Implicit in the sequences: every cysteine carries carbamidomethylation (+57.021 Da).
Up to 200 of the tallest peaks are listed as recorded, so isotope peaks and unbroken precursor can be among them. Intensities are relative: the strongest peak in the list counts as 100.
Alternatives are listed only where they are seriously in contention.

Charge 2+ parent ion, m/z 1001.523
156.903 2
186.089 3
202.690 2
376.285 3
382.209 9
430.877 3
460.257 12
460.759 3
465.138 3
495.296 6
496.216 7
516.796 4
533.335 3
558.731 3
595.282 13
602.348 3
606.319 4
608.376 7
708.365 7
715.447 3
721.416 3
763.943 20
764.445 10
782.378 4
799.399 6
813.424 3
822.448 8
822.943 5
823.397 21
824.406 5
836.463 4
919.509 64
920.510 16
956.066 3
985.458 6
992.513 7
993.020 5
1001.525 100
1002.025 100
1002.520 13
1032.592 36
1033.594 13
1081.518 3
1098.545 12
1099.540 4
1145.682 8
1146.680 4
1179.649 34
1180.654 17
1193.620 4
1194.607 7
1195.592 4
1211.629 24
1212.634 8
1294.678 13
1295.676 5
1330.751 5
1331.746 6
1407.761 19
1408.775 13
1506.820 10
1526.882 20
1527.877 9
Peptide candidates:
1. DSGVHVLDPFVGTGSFIVR (85%)
Mods: none; Chemical formula: C91H140N24O27; Theoretical neutral mass: 2001.0320 Da; Bond coverage: 6 of 18; Observed mass: 2001.031 Da
Matched peaks:
m/z 836.463: y8
m/z 1179.649: y11 +PFV
m/z 1294.678: y12 +D
m/z 1407.761: y13 +L
m/z 1506.820: y14 +V
m/z 822.448: y15++ +H
m/z 496.216: b5
m/z 595.282: b6 +V
m/z 708.365: b7 +L
m/z 823.397: b8 +D
m/z 992.513: p-H2O++
m/z 1001.525: p++
m/z 822.943: y15++ isotope
m/z 824.406: b8 isotope
m/z 993.020: p-H2O++ isotope
m/z 1002.025: p++ isotope
m/z 1002.520: p++ 2nd isotope
m/z 1180.654: y11 isotope
m/z 1295.676: y12 isotope
m/z 1408.775: y13 isotope

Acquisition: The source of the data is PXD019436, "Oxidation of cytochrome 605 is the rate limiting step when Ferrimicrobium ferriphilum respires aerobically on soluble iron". The sample was sourced from Ferrimicrobium acidiphilum DSM 19497. Sample conditions: strain: DSM 19497; material: cells. Digestion was done with trypsin. Acquisition details: instrument Orbitrap Fusion, fragmentation HCD.